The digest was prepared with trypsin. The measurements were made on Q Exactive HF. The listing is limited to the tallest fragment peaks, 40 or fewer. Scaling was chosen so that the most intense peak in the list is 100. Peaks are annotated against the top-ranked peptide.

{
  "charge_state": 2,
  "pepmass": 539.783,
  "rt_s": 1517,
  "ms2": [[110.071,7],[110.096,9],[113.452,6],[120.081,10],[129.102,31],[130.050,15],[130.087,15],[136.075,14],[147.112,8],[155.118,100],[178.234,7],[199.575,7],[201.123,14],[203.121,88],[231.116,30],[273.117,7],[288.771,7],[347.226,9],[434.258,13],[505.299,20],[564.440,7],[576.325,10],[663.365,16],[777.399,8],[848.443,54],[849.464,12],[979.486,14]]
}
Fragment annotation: 129.102 [y1-H2O]; 130.087 [y1-NH3]; 147.112 [y1]; 201.123 [internal-SL]; 203.121 [a2]; 231.116 [b2]; 273.117 [internal-ANS]; 347.226 [y3]; 434.258 [y4]; 505.299 [y5]; 576.325 [y6]; 663.365 [y7]; 777.399 [y8]; 848.443 [y9]; 979.486 [y10]
Peptide matches: {"VMANSAASSLK": "near certain"}
Calculated mass: 1077.5488 Da | Intensity explained: 63% | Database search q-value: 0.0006 | Protein: Betaine aldehyde dehydrogenase (betB, Q7AH91) | Position in protein: 237-247 | Neutral mass: 1077.551 Da | Order not shown by the fragments: S9-L10